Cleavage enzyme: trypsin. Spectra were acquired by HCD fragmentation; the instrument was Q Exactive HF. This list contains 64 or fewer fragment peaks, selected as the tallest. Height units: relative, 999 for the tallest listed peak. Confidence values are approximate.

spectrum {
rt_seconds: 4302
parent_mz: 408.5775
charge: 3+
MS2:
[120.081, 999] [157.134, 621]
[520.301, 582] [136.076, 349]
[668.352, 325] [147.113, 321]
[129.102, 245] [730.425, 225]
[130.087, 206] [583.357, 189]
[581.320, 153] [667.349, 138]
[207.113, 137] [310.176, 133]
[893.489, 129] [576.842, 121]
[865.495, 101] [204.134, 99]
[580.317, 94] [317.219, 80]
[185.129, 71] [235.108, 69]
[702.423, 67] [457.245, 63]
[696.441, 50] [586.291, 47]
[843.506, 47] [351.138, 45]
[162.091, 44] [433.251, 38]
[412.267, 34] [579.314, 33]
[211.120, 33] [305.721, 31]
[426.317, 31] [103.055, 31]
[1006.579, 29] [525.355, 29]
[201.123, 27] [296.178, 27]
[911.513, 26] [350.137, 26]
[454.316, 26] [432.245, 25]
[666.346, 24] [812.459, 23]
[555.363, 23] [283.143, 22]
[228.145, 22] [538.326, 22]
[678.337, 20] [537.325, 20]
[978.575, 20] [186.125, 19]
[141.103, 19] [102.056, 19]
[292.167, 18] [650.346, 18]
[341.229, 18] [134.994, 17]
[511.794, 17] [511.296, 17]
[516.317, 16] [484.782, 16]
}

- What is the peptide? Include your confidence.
  AIARLIEFYK, probability 0.99

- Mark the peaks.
  imm E 102.056 | imm F 120.081 | y1-H2O+ 129.102 | y1-NH3+ 130.087 | imm Y 136.076 | y1+ 147.113 | a2+ 157.134 | b2+ 185.129 | internal AR 228.145 | y2-H2O+ 292.167 | y2+ 310.176 | internal IAR 341.229 | b4+ 412.267 | internal IARL 454.316 | y3+ 457.245 | y7++ 484.782 | y8-H2O++ 511.296 | y8-H2O++ isotope 511.794 | y8++ 520.301 | b5+ 525.355 | y9++ 576.842 | y4+ 586.291 | y6+ 812.459
Probable co-eluting peptide: FSFDLGK/2 at m/z 407.21, with y2+ 204.134 | b2+ 235.108 | y3+ 317.219 | y4+ 432.245 | y5+ 579.314 | y6+ 666.346